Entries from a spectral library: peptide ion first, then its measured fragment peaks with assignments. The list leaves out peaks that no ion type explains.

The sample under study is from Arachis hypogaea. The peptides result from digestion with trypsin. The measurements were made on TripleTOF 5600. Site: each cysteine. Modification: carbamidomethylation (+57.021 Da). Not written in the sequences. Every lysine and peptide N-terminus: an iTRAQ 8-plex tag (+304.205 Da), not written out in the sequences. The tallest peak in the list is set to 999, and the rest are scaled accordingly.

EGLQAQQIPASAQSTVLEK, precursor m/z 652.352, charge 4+
101.072,88 <immonium Q>
141.102,157 <int. PA-CO>
169.096,233 <int. PA>
200.101,205 <int. QA>
238.120,114 <int. PAS-H2O>
256.127,181 <int. PAS>
305.210,133 <whole tag>
327.166,109 <int. PASA>
328.161,78 <int. QAQ>
434.253,352 <b(1)+>
451.315,444 <y(1)+>
455.227,178 <int. PASAQ>
491.275,558 <b(2)+>
542.254,62 <int. PASAQS>
562.334,64 <y(2)-H2O+>
576.357,188 <a(3)+>
580.353,312 <y(2)+>
604.354,556 <b(3)+>
693.447,165 <y(3)+>
732.411,999 <b(4)+>
792.518,79 <y(4)+>
803.450,386 <b(5)+>
893.561,69 <y(5)+>
931.515,244 <b(6)+>
980.569,59 <y(6)+>
1059.585,196 <b(7)+>
1172.677,86 <b(8)+>
1434.826,81 <y(11)+>
Assignment confidence: 99%

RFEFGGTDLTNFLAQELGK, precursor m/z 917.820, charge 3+
216.102,171 <int. TN>
217.088,169 <int. TD>
305.209,160 <whole tag>
451.329,304 <y(1)+>
508.350,399 <y(2)+>
550.306,152 <b(7)++>
621.423,353 <y(3)+>
720.406,158 <b(3)-NH3+>
733.463,155 <y(4)-NH3+>
737.441,225 <b(3)+>
750.474,245 <y(4)+>
860.495,205 <y(5)-H2O+>
867.474,148 <b(4)-NH3+>
949.562,285 <y(6)+>
998.522,200 <b(6)+>
1196.609,283 <b(8)-H2O+>
1214.610,999 <b(8)+>
1327.704,512 <b(9)+>
1410.729,397 <b(10)-H2O+>
1428.761,311 <b(10)+>
1524.775,372 <b(11)-H2O+>
1542.773,811 <b(11)+>
1689.841,669 <b(12)+>
Assignment confidence: 99%